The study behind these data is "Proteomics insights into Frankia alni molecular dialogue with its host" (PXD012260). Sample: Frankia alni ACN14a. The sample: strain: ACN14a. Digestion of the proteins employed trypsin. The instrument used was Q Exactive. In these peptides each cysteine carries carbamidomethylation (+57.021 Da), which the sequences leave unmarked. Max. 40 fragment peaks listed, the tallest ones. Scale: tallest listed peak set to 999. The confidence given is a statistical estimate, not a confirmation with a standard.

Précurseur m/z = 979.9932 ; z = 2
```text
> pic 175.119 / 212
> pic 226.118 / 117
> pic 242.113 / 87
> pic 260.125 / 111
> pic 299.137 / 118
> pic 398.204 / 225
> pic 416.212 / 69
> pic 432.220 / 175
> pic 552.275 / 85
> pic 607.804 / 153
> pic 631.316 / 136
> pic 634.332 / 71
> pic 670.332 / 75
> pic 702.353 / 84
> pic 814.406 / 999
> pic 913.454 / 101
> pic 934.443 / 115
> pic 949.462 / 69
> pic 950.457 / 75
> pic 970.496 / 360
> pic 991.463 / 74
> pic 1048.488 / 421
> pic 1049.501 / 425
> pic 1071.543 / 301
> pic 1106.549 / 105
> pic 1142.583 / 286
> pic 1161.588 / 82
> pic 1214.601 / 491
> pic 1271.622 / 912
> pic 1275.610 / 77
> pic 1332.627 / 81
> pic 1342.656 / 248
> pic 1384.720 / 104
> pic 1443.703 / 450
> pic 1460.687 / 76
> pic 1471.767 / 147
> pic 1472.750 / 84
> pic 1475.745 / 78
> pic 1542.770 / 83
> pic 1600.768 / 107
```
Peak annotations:
175.12 → y1 +R
432.22 → y4 +EAG
814.41 → y8
970.50 → y10 +GV
1071.54 → y11 +T
1142.58 → y12 +A
1271.62 → y13 +E
1384.72 → y14 +I
260.13 → b3 +TSA
242.11 → b3-H2O
Plausible peptides:
#1 TSAVESIEATGVPGLDEAGR (confidence 0.90)
Mods: none
Molecular formula: C81H135N23O33
Monoisotopic mass: 1957.9593 Da
Bond coverage: 9 of 19
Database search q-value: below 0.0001
Species: Frankia alni
Neutral mass: 1957.972 Da
Further peaks fit a co-eluting peptide: VSGATVTAGPPAWEMTNLR (2+), giving b5 416.21, y5 634.33, y7 949.46, y10 1214.60, y12 1342.66, y13 1443.70, y14 1542.77